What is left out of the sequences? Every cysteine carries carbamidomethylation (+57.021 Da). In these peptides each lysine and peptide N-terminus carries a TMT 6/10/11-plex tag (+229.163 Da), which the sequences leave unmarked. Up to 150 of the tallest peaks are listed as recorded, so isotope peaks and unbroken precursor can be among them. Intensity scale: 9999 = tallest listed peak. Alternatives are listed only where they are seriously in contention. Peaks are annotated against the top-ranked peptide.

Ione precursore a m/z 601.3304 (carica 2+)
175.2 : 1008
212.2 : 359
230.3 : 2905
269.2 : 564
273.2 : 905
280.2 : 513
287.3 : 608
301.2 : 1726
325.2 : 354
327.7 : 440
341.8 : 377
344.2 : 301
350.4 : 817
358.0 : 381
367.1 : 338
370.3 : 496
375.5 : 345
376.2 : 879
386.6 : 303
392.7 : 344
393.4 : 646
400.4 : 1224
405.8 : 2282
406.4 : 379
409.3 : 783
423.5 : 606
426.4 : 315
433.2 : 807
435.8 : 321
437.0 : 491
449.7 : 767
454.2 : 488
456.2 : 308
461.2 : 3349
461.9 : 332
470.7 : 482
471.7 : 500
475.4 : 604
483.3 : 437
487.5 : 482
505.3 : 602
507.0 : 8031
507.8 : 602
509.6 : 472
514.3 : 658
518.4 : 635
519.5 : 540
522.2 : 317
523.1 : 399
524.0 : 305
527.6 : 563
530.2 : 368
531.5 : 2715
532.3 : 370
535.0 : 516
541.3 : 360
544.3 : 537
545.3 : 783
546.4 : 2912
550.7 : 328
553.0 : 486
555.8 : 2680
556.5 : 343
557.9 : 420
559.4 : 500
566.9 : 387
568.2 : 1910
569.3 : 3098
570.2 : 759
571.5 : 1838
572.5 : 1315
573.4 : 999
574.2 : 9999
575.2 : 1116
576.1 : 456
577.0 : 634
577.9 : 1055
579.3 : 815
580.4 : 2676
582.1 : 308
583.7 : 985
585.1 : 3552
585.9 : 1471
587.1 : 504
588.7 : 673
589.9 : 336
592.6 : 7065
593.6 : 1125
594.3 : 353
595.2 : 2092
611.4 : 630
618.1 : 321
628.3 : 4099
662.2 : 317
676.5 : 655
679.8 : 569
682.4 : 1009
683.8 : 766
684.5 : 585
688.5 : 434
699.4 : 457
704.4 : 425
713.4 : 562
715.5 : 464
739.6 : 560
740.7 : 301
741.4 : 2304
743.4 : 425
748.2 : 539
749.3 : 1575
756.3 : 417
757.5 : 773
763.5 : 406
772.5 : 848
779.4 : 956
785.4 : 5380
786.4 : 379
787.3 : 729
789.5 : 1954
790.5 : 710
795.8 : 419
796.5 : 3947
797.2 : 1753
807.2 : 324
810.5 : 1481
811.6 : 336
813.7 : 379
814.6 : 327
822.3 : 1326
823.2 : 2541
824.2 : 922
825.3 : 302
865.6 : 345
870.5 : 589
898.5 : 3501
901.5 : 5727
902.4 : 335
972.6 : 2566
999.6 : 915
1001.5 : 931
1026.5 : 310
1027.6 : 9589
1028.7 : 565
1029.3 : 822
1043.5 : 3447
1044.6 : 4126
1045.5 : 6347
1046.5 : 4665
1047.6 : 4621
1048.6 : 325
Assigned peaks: 175.2 y1+ +R | 628.3 y5+ | 741.4 y6+ +L | 901.5 y7+ +C | 301.2 b1+ +A | 461.2 b2+ +C | 574.2 b3+ +L | 785.4 b5+ +PN | 898.5 b6+ +L | 1027.6 b7+ +E | 514.3 y4-NH3+ | 273.2 a1+ | 433.2 a2+ | 546.4 a3+ | 999.6 a7+ | 592.6 prec-H2O++ | 575.2 b3+ isotope | 786.4 b5+ isotope | 902.4 y7+ isotope | 1028.7 b7+ isotope
Proposed sequence: ACLPNLER
Match probability: 99%
Mods: only the fixed ones
Chemical formula: C48[13C]4H89N14[15N]O15S
Monoisotopic mass: 1200.6488 Da
Backbone bonds with an ion: 6 of 7
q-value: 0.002
Observed mass: 1200.646 Da

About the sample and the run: The sample material stems from Rattus norvegicus. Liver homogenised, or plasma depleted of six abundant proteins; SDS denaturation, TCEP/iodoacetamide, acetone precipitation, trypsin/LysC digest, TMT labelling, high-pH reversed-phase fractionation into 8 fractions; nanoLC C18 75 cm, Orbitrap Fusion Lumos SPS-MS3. Conditions of this sample: strain: Han Wistar (RjHan:WI); time: 12 weeks on diet; diet: CDAA and CSAA animals mixed in one TMT plex. Protease used: trypsin. The peptide ions were fragmented by CID; the mass spectrometer was Orbitrap Fusion Lumos. The fragment scans are low resolution (about ±0.5 m/z).